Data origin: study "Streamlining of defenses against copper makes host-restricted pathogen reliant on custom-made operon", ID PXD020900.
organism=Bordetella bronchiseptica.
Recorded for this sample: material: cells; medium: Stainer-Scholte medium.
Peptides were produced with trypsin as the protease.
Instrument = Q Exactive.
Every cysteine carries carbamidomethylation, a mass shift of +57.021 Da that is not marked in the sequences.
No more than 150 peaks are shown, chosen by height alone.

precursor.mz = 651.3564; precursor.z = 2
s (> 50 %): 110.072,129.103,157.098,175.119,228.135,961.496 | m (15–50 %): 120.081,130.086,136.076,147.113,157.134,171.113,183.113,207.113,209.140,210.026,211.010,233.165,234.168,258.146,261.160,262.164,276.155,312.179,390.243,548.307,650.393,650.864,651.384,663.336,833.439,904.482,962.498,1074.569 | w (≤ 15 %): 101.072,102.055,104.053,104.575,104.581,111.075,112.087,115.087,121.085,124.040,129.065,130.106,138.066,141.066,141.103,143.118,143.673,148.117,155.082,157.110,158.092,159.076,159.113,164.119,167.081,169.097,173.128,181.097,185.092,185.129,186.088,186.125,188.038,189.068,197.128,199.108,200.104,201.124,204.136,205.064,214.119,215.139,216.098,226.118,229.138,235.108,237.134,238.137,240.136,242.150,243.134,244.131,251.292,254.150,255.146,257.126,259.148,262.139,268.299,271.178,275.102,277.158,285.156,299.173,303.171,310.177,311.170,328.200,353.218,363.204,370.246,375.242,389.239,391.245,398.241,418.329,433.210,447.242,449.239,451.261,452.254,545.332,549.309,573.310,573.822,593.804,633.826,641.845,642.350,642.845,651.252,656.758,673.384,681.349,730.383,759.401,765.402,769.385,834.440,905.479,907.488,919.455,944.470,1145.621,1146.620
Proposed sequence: GVALGAGIDVHHR 99%
Calculated mass: 1300.7000 Da
Mass error: -1.4 ppm
Bonds covered: 10 of 12
Protein's organism: Bordetella bronchiseptica
Precursor neutral mass: 1300.698 Da
Identified fragments: 175.119 is y1 | 312.179 is y2 | 449.239 is y3 | 548.307 is y4 | 663.336 is y5 | 833.439 is y7 | 904.482 is y8 | 961.496 is y9 | 1145.621 is y11 | 573.310 is y11^2 | 157.098 is b2 | 228.135 is b3 | 398.241 is b5 | 157.110 is y1-H2O | 158.092 is y1-NH3 | 759.401 is y6-NH3 | 944.470 is y9-NH3 | 129.103 is a2 | 370.246 is a5 | 101.072 is int. GA-CO | 129.065 is int. GA | 143.118 is int. VA-CO | 157.134 is int. AL-CO | 171.113 is int. VA | 185.129 is int. AL | 186.088 is int. GAG | 209.140 is int. VH-CO | 237.134 is int. VH | 242.150 is int. ALG | 299.173 is int. LGAG | 110.072 is immonium H | 112.087 is immonium R-NH3 | 111.075 is immonium H+i | 130.106 is a2+i | 229.138 is b3+i | 238.137 is int. VH+i | 549.309 is y4+i | 834.440 is y7+i | 905.479 is y8+i | 962.498 is y9+i | 1146.620 is y11+i